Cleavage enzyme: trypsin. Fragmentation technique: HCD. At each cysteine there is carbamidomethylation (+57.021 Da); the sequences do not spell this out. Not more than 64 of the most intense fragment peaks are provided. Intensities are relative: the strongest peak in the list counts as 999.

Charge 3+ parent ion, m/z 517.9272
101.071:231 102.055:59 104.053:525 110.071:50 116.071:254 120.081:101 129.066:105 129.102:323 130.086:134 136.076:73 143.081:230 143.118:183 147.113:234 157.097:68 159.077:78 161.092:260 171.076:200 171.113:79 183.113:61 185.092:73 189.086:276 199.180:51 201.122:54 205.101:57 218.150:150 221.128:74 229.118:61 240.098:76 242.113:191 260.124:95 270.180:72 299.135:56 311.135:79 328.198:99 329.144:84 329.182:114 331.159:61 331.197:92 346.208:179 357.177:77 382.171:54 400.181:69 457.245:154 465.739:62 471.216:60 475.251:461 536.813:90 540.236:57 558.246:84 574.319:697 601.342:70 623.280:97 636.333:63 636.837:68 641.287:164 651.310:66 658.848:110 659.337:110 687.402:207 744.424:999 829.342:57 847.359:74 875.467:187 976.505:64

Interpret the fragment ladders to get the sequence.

With m/z 517.9272 and charge 3+, the precursor has a neutral mass of 1550.760 Da.

The y ions, taken from the C-terminus, build up from water plus a proton (19.018):
y1 147.113: +128.095 = K
y2 218.150: +71.037 = A
y3 346.208: +128.058 = Q
y4 475.251: +129.043 = E
y5 574.319: +99.068 = V
y6 687.402: +113.083 = L/I
y7 744.424: +57.022 = G
y8 875.467: +131.043 = M
y9 976.505: +101.038 = T
From: last y ion; to: whole peptide (MH+); difference: 575.26 = a gap, left open

Start at 1.007 (a proton) and follow the b series from the N-terminus:
b2 189.086: +188.079 = a gap that fits G + M, or S + T (order open)
b3 260.124: +71.038 = A
b4 331.159: +71.035 = A

Given the precursor mass, the b ion at 331.159 and the y ion at 976.505 break bonds that are 245.11 apart: a gap, left open

Result: [gap 188.079]AA[gap 245.11]TMGLVEQAK, incomplete where a mass is shown. Leu and Ile weigh the same, so both are written L.

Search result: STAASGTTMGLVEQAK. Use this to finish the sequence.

Gap 188.079 -> ST (188.080)
Gap 245.11 -> SGT (245.101)
Whole peptide: calculated 1550.761 Da, measured 1550.760.

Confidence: very high
Assignments:
immonium Q 101.071
immonium E 102.055
immonium M 104.053
y1-H2O 129.102
y1-NH3 130.086
internal-AA 143.081
internal-GL-CO 143.118
y1 147.113
internal-AS 159.077
a2 161.092
b2-H2O 171.076
internal-GL 171.113
b2 189.086
y2-NH3 201.122
y2 218.150
internal-VE 229.118
b3-H2O 242.113
b3 260.124
internal-GLV 270.180
internal-EQA-H2O 311.135
y3-H2O 328.198
internal-EQA 329.144
y3-NH3 329.182
b4 331.159
y3 346.208
internal-VEQ 357.177
b5-H2O 400.181
y4-H2O 457.245
y4 475.251
b7-H2O 558.246
y5 574.319
y6 687.402
y7 744.424
b10-H2O 847.359
y8 875.467
y9 976.505